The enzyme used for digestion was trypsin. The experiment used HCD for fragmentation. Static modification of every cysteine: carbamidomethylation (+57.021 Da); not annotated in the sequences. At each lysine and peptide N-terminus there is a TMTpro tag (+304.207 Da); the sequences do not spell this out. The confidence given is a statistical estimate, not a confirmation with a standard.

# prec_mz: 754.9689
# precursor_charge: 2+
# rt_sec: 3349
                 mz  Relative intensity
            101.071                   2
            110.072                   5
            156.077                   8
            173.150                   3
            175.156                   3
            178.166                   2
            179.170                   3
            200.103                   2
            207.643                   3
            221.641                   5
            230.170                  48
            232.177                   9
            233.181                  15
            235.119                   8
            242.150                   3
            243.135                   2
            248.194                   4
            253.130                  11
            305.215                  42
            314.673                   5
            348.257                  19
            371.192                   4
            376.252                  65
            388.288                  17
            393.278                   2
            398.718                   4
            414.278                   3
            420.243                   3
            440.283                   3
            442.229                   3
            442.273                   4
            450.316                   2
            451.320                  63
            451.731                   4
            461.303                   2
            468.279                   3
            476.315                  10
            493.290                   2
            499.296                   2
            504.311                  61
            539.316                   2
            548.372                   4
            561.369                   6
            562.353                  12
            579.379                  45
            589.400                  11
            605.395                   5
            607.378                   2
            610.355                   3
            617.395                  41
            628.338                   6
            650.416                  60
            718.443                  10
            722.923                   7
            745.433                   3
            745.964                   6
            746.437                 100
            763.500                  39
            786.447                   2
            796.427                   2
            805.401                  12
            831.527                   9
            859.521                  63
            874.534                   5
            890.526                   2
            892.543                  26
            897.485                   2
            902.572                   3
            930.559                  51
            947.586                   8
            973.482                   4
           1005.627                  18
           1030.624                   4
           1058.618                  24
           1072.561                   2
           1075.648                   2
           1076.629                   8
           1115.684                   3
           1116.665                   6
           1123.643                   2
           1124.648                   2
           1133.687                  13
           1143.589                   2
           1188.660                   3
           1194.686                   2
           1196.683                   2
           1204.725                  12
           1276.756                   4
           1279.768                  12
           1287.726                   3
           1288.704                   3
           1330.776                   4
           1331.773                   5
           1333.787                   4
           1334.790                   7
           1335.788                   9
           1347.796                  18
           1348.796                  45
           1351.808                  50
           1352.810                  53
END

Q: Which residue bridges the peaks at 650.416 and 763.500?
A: Taking the difference yields 113.084, in agreement with leucine or isoleucine (L/I), residue mass 113.084.

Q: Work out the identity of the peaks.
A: 101.071 is Q immonium, 200.103 is internal AQ, 242.150 is internal QL, 243.135 is internal LE, 305.215 is tag ion, 348.257 is a_1, 371.192 is internal QLE, 376.252 is b_1, 442.229 is internal ELAQ, 451.320 is y_1, 476.315 is a_2, 504.311 is b_2, 561.369 is y_2-H2O, 562.353 is y_2-NH3, 579.379 is y_2, 589.400 is a_3, 617.395 is b_3, 650.416 is y_3, 718.443 is a_4, 745.964 is precursor-H2O++, 746.437 is b_4, 763.500 is y_4, 831.527 is a_5, 859.521 is b_5, 874.534 is y_5-H2O, 892.543 is y_5, 930.559 is b_6, 1005.627 is y_6, 1030.624 is a_7, 1058.618 is b_7, 1115.684 is y_7-H2O, 1116.665 is y_7-NH3, 1133.687 is y_7

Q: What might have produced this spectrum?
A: AQLELAQK [almost certain, 99%]

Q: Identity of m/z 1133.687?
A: m/z 1133.687, ion y_7, the last 7 residues (QLELAQK), charge 1+.